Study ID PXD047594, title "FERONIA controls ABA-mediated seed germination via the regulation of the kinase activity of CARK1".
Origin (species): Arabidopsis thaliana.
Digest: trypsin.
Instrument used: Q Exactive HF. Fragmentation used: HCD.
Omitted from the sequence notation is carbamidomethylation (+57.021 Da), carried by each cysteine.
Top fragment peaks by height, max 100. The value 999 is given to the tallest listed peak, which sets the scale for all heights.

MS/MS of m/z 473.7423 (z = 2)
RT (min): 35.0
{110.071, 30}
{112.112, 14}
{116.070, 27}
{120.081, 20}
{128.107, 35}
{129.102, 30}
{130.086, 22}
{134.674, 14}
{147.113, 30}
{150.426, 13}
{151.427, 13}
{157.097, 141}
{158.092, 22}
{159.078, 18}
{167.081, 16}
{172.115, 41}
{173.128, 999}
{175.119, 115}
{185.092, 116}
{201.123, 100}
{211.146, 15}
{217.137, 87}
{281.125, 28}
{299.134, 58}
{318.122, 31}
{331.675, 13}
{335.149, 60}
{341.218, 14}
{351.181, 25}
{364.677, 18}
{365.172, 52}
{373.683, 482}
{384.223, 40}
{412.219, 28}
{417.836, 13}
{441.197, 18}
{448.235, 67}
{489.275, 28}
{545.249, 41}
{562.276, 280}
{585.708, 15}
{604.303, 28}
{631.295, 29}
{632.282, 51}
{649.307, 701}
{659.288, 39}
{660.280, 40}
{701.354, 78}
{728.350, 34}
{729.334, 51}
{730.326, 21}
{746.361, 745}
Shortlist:
  SLPSNLCR (prob. 0.99)
Molecular formula: C38H67N13O13S
Monoisotopic mass: 945.4702 Da
Mass error: -0.2 ppm
Matched intensity: 85%
Bond coverage: 6 of 7
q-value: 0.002
Precursor neutral mass: 945.470 Da
Order not fixed by the main ion series: S1-L2
Peak identities:
175.119,y1+
335.149,y2+
448.235,y3+
562.276,y4+
649.307,y5+
746.361,y6+
373.683,y6++
201.123,b2+
158.092,y1-NH3+
318.122,y2-NH3+
545.249,y4-NH3+
631.295,y5-H2O+
632.282,y5-NH3+
728.350,y6-H2O+
729.334,y6-NH3+
364.677,y6-H2O++
365.172,y6-NH3++
173.128,a2+
157.097,int(PS-CO)
167.081,int(PS-H2O)
185.092,int(PS)
211.146,int(LP)
281.125,int(PSN-H2O)
299.134,int(PSN)
412.219,int(LPSN)